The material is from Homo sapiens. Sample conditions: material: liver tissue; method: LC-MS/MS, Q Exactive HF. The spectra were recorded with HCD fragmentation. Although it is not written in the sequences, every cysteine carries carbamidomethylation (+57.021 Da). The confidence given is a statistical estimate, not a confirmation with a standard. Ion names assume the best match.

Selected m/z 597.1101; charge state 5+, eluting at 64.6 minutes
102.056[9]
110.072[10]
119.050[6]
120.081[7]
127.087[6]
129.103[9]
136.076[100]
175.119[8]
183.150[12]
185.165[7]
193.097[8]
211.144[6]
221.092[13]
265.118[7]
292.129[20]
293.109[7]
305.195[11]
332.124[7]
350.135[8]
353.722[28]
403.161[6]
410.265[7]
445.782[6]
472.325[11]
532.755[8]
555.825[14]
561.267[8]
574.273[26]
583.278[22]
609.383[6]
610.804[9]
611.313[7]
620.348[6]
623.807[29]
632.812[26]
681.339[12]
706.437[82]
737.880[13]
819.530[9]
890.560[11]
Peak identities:
102.056  imm E
110.072  imm H
136.076  imm Y
175.119  y1
183.150  int. PI-28
193.097  int. GY-28
211.144  int. PI
221.092  int. GY
292.129  int. GYA
305.195  y5(2+)
332.124  int. YEG-18
350.135  int. YEG
353.722  y6(2+)
410.265  y7(2+)
445.782  y8(2+)
472.325  y4
555.825  y10(2+)
609.383  y5
620.348  y11(2+)
706.437  y6
890.560  y8
Candidate: GIVMDSGDGVTHTVPIYEGYALPHAILR (highly likely, 90%)
Theoretical neutral mass: 2980.5117 Da | Error: +0.8 ppm | Intensity explained: 63% | Backbone bonds with an ion: 8 of 27 | Observed mass: 2980.514 Da